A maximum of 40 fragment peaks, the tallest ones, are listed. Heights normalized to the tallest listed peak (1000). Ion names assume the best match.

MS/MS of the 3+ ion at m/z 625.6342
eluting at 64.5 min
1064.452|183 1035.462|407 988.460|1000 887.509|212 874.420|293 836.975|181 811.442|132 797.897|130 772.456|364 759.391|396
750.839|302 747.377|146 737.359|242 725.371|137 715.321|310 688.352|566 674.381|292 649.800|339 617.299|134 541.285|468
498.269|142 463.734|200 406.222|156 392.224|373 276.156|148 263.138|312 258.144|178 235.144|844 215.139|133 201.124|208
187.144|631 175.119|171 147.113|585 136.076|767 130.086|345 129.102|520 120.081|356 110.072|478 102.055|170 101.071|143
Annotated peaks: 147.113 (y(1)), 276.156 (y(2)), 1064.452 (y(9)), 674.381 (b(5)), 811.442 (b(6)), 406.222 (b(6)^2+), 463.734 (b(7)^2+), 649.800 (b(10)^2+), 715.321 (b(11)^2+), 750.839 (b(12)^2+), 129.102 (y(1)-H2O), 130.086 (y(1)-NH3), 258.144 (y(2)-H2O), 101.071 (imm Q), 102.055 (imm E), 110.072 (imm H), 120.081 (imm F)
Sequences that fit:
* AFRWLHN(+0.98)EDQMAVEK [very strong, 98%]
Modifications: deamidation on N7; Formula: C83H123N23O25S; Calculated monoisotopic mass: 1873.8781 Da; Matched intensity: 37%; Backbone bonds with an ion: 8 of 14; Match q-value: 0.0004; Source protein: Transaldolase (Taldo1, Q93092); Order not fixed by the main ion series: A1-L5, E8-Q10

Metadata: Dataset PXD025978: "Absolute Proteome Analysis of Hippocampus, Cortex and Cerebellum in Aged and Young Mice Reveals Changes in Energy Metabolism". Organism(s): Mus musculus. Protease used: trypsin. Instrument: Q Exactive HF; fragmentation: HCD.